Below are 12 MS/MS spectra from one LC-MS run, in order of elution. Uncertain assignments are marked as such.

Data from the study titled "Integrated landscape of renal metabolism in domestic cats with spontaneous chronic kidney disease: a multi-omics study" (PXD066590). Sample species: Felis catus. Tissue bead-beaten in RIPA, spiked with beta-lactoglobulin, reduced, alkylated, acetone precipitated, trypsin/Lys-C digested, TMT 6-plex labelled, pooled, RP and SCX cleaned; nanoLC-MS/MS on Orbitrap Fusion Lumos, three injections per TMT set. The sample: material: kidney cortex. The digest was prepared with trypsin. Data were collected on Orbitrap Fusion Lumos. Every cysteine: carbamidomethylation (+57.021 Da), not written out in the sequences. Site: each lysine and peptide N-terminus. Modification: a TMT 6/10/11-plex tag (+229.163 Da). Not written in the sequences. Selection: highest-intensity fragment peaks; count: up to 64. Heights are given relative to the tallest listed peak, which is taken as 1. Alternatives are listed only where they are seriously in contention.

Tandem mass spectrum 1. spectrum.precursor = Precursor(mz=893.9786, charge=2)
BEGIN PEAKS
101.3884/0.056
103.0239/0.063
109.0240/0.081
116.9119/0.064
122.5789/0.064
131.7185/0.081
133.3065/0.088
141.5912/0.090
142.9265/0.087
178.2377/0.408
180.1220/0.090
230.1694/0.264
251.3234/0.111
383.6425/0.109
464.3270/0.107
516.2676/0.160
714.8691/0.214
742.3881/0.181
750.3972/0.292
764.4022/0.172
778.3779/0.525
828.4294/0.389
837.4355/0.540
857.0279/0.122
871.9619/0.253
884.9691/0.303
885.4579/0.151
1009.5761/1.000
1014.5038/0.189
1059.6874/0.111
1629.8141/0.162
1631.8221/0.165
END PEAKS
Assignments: 1009.5761 = y10, 778.3779 = b6, 516.2676 = b8++ +PR, 714.8691 = b13++, 764.4022 = b14++ +V, 828.4294 = b15++ +Q, 1014.5038 = b8-NH3, 884.9691 = precursor-H2O++, 885.4579 = precursor-NH3++, 230.1694 = tag ion
Plausible peptides:
* SGSTSEPRPAGATVQL	0.90
Modifications: only the fixed ones | Formula: C72[13C]4H128N21[15N]O27 | Error: +0.1 ppm | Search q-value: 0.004 | Taxon: Felis catus | Residues whose order the peaks leave open: S1-E6, P7-R8, P9-T13

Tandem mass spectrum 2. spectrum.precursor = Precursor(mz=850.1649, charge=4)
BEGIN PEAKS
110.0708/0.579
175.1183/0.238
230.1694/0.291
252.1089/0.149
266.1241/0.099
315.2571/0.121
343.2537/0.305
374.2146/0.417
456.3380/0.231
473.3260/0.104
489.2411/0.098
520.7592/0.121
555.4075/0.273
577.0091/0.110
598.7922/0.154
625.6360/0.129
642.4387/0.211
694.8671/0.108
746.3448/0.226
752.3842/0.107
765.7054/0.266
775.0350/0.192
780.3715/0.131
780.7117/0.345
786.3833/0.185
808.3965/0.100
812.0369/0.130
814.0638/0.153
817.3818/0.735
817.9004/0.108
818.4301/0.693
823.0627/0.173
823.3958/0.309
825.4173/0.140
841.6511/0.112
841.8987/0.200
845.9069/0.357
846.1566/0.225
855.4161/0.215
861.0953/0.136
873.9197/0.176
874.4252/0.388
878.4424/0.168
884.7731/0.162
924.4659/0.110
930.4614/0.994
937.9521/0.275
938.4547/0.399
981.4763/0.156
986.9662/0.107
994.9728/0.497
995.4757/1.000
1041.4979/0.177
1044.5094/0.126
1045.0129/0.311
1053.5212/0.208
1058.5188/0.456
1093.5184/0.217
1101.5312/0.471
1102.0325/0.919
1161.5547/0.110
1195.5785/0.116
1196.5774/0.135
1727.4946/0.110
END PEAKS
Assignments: no assignments
Plausible peptides: unidentified
Several fragments fit a peptide of similar m/z: LLVSMCQGNRDENQNVNHQLAQEDAQR (4+), giving 175.1183 = y1, 374.2146 = y3, 456.3380 = b2, 489.2411 = y4, 555.4075 = b3, 642.4387 = b4, 746.3448 = y6, 817.3818 = y7, 930.4614 = y8, 1058.5188 = y9, 1195.5785 = y10

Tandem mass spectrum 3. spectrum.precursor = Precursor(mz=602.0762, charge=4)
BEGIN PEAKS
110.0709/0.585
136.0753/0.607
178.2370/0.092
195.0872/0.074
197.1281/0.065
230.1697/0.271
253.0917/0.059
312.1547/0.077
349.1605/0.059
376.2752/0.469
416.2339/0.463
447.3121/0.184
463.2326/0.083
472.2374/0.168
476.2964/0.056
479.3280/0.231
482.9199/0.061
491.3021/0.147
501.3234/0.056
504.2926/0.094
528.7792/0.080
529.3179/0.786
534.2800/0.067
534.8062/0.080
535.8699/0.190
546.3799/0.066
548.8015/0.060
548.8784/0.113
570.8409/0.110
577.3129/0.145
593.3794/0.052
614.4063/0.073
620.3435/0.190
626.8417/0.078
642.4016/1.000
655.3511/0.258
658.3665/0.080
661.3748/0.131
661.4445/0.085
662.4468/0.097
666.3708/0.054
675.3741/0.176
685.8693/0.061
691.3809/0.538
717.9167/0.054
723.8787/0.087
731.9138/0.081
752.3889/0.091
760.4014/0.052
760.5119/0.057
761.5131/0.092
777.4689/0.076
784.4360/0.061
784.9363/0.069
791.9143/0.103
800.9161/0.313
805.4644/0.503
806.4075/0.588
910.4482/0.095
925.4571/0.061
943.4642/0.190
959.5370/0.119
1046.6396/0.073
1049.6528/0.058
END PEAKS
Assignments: no assignments
Plausible peptides: none found

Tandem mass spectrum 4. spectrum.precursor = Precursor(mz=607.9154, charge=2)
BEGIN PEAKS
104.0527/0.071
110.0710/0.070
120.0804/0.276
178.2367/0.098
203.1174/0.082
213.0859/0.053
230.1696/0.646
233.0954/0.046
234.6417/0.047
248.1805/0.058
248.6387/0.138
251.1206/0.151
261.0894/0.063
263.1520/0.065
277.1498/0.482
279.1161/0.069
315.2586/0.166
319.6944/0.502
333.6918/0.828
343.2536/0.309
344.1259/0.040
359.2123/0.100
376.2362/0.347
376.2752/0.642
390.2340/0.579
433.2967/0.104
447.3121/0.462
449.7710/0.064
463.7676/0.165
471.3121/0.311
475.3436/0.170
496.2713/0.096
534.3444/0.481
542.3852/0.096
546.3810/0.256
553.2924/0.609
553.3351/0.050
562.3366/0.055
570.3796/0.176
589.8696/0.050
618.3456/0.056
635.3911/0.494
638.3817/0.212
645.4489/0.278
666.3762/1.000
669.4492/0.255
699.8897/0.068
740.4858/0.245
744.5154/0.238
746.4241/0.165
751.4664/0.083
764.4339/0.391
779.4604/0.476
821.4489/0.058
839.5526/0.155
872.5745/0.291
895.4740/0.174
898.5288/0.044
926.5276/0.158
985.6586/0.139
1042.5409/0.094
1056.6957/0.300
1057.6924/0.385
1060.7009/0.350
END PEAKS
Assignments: no assignments
Plausible peptides: unidentified
Several fragments fit a peptide of similar m/z: EHGLIFMETSAK (3+), giving 376.2752 = y1, 447.3121 = y2, 496.2713 = b2, 534.3444 = y3, 553.2924 = b3, 635.3911 = y4, 666.3762 = b4, 764.4339 = y5, 779.4604 = b5, 895.4740 = y6, 926.5276 = b6, 1042.5409 = y7

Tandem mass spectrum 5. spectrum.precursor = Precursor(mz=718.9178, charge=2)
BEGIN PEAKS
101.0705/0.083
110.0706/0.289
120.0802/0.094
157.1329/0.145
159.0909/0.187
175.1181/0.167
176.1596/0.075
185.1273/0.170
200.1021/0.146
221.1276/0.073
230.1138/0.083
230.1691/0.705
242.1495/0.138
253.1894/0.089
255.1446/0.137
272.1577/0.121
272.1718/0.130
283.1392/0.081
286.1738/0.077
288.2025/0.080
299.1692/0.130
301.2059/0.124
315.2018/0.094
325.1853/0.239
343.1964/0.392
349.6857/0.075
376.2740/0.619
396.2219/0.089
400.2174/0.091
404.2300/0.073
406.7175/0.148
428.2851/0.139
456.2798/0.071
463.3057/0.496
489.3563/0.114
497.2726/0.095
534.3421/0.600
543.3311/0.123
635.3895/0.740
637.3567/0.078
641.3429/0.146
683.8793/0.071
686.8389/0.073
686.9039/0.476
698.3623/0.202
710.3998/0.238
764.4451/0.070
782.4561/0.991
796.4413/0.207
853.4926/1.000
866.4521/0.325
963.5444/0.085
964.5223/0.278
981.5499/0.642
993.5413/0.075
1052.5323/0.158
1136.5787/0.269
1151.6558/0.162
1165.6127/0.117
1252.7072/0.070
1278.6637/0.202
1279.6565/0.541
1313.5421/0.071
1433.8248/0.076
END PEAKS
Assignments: no assignments
Plausible peptides: unassigned

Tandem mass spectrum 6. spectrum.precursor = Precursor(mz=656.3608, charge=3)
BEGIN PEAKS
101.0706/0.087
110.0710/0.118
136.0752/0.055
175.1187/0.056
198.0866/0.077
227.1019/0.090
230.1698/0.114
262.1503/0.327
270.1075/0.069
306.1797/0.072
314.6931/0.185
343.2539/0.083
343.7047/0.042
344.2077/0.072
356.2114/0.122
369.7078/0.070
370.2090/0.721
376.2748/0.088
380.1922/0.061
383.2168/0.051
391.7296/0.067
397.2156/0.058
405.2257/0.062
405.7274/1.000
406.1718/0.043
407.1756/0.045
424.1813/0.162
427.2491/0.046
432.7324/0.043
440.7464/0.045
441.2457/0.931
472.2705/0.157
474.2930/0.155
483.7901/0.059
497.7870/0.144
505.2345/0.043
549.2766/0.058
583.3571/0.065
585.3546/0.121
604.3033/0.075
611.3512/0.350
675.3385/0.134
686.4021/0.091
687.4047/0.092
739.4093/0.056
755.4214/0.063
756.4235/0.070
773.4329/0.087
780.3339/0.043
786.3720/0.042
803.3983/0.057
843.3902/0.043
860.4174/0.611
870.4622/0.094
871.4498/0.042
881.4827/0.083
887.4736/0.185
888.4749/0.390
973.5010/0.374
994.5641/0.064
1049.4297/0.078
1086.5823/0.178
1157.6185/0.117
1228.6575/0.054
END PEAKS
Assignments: 175.1187 = y1 +R, 262.1503 = y2 +S, 505.2345 = y4 +QD, 604.3033 = y5 +V, 675.3385 = y6 +A, 803.3983 = y7 +Q, 860.4174 = y8 +G, 973.5010 = y9 +L, 1086.5823 = y10 +L, 1157.6185 = y11 +A, 1228.6575 = y12 +A, 343.2539 = b1 +L, 474.2930 = b2 +M, 611.3512 = b3 +H, 306.1797 = b3++, 739.4093 = b4 +Q, 370.2090 = b4++, 405.7274 = b5++ +A, 881.4827 = b6 +A, 441.2457 = b6++, 994.5641 = b7 +L, 497.7870 = b7++, 786.3720 = y7-NH3, 843.3902 = y8-NH3, 397.2156 = b5-NH3++, 432.7324 = b6-NH3++, 583.3571 = a3, 101.0706 = Q immonium, 110.0710 = H immonium, 230.1698 = tag ion
Plausible peptides:
* LMHQAALLGQAVQDSR	0.98
Modifications: only the fixed ones | Formula: C81[13C]4H144N25[15N]O25S | Error: -0.8 ppm | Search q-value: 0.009 | Taxon: Felis catus | Residues whose order the peaks leave open: Q13-D14

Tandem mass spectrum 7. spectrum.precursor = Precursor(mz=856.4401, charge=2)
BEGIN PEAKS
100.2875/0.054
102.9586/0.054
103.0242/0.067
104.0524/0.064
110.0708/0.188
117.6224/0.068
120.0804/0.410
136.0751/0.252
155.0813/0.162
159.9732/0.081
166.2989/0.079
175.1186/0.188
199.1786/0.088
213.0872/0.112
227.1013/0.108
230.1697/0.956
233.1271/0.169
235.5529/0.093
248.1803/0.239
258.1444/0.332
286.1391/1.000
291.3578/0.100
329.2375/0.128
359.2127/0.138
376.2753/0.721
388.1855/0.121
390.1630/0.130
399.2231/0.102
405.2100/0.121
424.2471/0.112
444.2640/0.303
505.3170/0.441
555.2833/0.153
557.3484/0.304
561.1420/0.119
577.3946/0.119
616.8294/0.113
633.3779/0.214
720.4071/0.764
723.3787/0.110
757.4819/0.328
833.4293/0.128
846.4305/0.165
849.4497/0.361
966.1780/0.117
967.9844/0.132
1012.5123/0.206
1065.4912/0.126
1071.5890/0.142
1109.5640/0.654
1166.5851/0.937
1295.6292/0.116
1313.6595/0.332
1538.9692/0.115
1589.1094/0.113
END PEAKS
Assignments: no assignments
Plausible peptides: no confident match

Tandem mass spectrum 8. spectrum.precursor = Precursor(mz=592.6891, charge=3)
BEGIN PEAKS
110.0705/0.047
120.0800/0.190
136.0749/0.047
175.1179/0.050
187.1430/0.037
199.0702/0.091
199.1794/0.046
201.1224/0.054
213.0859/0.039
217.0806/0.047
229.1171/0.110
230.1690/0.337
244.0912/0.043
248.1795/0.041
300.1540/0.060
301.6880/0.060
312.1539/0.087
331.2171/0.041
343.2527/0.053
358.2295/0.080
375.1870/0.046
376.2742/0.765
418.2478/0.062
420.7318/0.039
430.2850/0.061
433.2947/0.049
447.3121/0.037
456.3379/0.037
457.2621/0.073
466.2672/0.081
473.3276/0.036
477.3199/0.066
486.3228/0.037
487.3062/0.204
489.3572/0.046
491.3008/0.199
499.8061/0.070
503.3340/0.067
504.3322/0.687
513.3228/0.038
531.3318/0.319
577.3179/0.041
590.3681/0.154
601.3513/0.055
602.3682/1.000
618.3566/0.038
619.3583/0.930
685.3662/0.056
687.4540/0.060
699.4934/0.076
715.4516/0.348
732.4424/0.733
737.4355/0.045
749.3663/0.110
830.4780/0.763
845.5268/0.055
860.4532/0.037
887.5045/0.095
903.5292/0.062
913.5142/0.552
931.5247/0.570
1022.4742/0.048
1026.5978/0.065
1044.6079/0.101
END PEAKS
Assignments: 376.2742 = y1 +K, 489.3572 = y2 +L, 343.2527 = b1 +L, 456.3379 = b2 +L, 715.4516 = b5 +TAS, 830.4780 = b6 +D, 687.4540 = a5, 230.1690 = tag ion
Plausible peptides:
* LLTASDLAASDLK	0.50

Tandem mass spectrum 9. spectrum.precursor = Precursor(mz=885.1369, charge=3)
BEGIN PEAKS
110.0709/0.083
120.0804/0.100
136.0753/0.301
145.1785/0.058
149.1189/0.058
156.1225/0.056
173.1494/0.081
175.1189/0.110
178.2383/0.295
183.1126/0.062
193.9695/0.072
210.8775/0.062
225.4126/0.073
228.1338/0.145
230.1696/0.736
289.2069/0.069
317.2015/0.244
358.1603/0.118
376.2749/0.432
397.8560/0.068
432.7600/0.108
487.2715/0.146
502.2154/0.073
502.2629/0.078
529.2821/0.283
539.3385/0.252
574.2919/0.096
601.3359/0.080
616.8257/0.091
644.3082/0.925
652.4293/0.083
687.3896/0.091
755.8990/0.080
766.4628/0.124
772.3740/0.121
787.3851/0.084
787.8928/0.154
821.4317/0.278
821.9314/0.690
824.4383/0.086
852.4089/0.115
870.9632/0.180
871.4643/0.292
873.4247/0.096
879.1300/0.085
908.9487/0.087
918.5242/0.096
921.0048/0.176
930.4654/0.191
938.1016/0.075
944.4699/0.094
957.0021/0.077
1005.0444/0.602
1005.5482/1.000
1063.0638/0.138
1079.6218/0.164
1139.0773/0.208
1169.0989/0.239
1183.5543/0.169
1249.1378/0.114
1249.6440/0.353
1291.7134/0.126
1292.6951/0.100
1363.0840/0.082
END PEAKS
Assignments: no assignments
Plausible peptides: none found

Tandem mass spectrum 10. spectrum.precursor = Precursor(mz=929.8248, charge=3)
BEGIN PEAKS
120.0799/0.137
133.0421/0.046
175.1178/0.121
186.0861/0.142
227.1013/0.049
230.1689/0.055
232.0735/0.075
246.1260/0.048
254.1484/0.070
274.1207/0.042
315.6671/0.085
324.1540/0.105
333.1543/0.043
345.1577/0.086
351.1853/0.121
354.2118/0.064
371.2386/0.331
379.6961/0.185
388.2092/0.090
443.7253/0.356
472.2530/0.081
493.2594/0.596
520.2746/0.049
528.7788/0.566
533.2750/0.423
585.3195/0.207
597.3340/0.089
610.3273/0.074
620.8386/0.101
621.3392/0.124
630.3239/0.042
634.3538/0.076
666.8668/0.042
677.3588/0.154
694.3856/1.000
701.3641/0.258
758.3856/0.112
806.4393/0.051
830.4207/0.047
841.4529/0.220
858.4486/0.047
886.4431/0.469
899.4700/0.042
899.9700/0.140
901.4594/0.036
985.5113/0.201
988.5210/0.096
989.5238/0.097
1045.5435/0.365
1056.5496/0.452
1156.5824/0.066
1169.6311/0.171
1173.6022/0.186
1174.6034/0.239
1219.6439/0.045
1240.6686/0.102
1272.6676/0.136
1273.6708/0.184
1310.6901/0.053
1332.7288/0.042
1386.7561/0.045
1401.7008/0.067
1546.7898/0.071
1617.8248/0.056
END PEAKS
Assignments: no assignments
Plausible peptides: no peptide assigned
Several fragments fit a peptide of similar m/z: TSDPAGQVAIACLVQGFFPPEPVR (3+), giving 175.1178 = y1, 371.2386 = y3, 533.2750 = b3, 597.3340 = y5, 694.3856 = y6, 701.3641 = b5, 758.3856 = b6, 841.4529 = y7, 886.4431 = b7, 985.5113 = b8, 988.5210 = y8, 1045.5435 = y9, 1056.5496 = b9, 1169.6311 = b10, 1173.6022 = y10, 1240.6686 = b11, 1272.6676 = y11

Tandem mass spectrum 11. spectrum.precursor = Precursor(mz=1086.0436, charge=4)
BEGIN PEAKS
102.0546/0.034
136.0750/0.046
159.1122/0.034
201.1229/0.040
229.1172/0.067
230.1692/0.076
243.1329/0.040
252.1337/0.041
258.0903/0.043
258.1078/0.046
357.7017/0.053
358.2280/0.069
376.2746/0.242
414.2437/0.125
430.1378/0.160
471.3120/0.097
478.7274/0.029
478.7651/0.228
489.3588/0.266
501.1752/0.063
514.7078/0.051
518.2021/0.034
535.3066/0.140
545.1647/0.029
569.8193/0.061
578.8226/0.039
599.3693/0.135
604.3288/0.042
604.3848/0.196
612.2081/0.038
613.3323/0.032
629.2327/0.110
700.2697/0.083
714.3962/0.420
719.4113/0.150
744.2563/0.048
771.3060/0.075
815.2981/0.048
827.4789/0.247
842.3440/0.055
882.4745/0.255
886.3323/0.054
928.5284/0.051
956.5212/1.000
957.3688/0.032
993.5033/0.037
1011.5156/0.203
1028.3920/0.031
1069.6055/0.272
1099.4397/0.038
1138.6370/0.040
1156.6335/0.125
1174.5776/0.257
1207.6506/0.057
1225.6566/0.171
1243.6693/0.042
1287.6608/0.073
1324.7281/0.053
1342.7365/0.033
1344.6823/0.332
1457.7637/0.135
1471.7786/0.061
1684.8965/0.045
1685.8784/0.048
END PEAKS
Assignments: no assignments
Plausible peptides: unknown
Several fragments fit a peptide of similar m/z: QIQDLEISSVEVDPCGDAQAAAEGAVLGLYEYDDLK (4+), giving 376.2746 = y1, 471.3120 = b2, 489.3588 = y2, 599.3693 = b3, 604.3848 = y3, 714.3962 = b4, 719.4113 = y4, 827.4789 = b5, 882.4745 = y5, 956.5212 = b6, 1011.5156 = y6, 1069.6055 = b7, 1156.6335 = b8, 1174.5776 = y7, 1243.6693 = b9, 1287.6608 = y8, 1342.7365 = b10, 1344.6823 = y9, 1457.7637 = y10, 1471.7786 = b11, 1684.8965 = y13, 1685.8784 = b13

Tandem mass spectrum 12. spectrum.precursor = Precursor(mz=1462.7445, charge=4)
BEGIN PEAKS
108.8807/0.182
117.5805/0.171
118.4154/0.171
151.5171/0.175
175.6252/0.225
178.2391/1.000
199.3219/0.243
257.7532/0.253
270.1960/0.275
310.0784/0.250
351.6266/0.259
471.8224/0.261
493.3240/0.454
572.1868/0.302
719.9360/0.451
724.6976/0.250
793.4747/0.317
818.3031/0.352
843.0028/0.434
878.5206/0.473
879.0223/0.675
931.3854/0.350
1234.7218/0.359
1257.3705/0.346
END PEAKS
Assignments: no assignments
Plausible peptides: no reliable match